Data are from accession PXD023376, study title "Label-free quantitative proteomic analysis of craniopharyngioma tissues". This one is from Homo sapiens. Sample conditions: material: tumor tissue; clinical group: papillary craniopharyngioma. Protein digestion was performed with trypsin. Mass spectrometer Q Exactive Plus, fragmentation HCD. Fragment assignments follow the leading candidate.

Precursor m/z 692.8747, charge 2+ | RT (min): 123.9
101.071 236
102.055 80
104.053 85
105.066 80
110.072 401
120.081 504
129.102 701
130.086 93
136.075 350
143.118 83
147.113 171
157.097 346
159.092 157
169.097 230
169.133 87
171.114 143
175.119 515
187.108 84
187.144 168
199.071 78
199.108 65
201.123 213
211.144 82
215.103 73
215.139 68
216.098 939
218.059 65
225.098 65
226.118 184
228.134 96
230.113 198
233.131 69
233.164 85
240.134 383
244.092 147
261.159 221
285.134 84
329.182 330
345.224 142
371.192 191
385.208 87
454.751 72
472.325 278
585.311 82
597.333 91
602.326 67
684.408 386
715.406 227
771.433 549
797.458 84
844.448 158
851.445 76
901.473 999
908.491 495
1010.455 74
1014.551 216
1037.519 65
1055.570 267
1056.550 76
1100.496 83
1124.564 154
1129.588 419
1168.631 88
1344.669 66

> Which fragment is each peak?
901.473 y8+ | 129.102 a2+ | 175.119 y1+ | 1129.588 y10+ | 157.097 b2+ | 101.071 imm Q | 715.406 y6+ | 1014.551 y9+ | 371.192 b4+ | 844.448 y7+ | 345.224 y3+ | 385.208 int VDIG | 102.055 imm E | 602.326 y5+

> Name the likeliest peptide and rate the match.
1. GVVDIGELQEGLR (99%)

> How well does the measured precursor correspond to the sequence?
Theoretical m/z 692.8752; mass error -0.7 ppm.

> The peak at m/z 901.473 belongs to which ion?
That's y8+ at m/z 901.473, in other words the last 8 residues (GELQEGLR), charge 1+.